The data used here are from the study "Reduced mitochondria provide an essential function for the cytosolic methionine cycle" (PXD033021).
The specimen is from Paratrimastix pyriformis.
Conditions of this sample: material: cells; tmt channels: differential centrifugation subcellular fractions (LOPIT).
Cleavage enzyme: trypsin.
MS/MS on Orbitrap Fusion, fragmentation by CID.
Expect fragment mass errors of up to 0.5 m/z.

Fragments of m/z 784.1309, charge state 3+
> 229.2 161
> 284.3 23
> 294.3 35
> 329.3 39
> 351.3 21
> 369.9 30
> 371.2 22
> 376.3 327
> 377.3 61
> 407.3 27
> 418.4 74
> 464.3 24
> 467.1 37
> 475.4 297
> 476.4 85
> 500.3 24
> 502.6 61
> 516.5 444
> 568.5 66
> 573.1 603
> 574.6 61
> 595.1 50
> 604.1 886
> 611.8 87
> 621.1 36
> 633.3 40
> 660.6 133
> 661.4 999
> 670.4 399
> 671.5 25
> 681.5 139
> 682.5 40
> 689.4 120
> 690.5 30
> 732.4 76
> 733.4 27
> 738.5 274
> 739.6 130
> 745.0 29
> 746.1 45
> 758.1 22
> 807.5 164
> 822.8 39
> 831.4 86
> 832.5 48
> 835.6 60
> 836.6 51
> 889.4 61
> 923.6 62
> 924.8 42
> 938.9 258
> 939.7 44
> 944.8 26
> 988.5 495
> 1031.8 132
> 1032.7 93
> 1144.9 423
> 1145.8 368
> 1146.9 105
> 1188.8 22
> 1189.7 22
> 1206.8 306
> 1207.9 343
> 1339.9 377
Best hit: [TMT6plex]-VPAALGPPVIPGESFDVVK[TMT6plex]
Est. probability: 99%
Also possible: none in contention
Mods: a TMT 6/10/11-plex tag on the N-terminus and a TMT 6/10/11-plex tag on K19
Monoisotopic mass: 2349.3714 Da
Intensity explained: 62%
Bonds covered: 12 of 18
From protein: Tyrosine-protein kinase ephrin type A/B receptor-like domain-containing protein (PAPYR_2547, A0ABQ8UWG1)
Position in protein: 386-404
Taxon: Paratrimastix pyriformis
Precursor neutral mass: 2349.371 Da
Peaks accounted for: 329.3 b1, 376.3 y1, 377.3 y1 isotope, 475.4 y2, 476.4 y2 isotope, 516.5 b9 2+, 568.5 b4, 573.1 b10 2+, 574.6 y3, 604.1 y9 2+, 660.6 y10 2+, 681.5 b5, 682.5 b5 isotope, 689.4 y4, 690.5 y4 isotope, 738.5 b6, 739.6 b6 isotope, 758.1 b14 2+, 831.4 b15 2+, 923.6 y6, 924.8 y6 isotope, 938.9 b17 2+, 988.5 b18 2+, 1031.8 b9, 1032.7 b9 isotope, 1144.9 b10, 1145.8 b10 isotope, 1189.7 y9-NH3, 1206.8 y9